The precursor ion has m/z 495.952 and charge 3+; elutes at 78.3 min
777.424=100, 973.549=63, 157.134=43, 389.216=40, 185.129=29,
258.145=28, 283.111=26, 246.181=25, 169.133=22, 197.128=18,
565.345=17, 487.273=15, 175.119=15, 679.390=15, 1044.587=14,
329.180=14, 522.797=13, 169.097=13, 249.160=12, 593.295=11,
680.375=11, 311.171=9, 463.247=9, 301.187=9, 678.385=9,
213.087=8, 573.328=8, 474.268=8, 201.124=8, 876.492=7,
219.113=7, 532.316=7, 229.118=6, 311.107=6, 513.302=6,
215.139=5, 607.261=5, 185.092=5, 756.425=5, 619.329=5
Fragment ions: 777.424 -> y(6) | 973.549 -> y(8) | 157.134 -> a(2) | 389.216 -> y(6)^2 | 185.129 -> b(2) | 258.145 -> internal SGI | 169.133 -> internal PV-CO | 197.128 -> internal PV | 565.345 -> y(4) | 487.273 -> y(8)^2 | 175.119 -> y(1) | 1044.587 -> y(9) | 329.180 -> b(4) | 522.797 -> y(9)^2 | 169.097 -> internal AP | 680.375 -> y(5) | 311.171 -> b(4)-H2O | 301.187 -> a(4) | 213.087 -> internal PD | 876.492 -> y(7) | 513.302 -> b(6) | 185.092 -> internal PD-CO
Best candidate: LASGIAPVPDYVKR (very strong)
Modifications: none; Formula: C68H112N18O19; Monoisotopic mass: 1484.8351 Da; Intensity explained: 74%; Bond coverage: 9 of 13; Protein match: 5-methylthioadenosine/S-adenosylhomocysteine deaminase (mtaD, O66851); Location: 274-287; Taxon: Aquifex aeolicus; Precursor neutral mass: 1484.834 Da; Order taken from the database: L1-A2, S3-G4, Y11-K13

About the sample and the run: The biological material was derived from Aquifex aeolicus. The protease used was trypsin. Spectra from Q Exactive, fragmentation method HCD.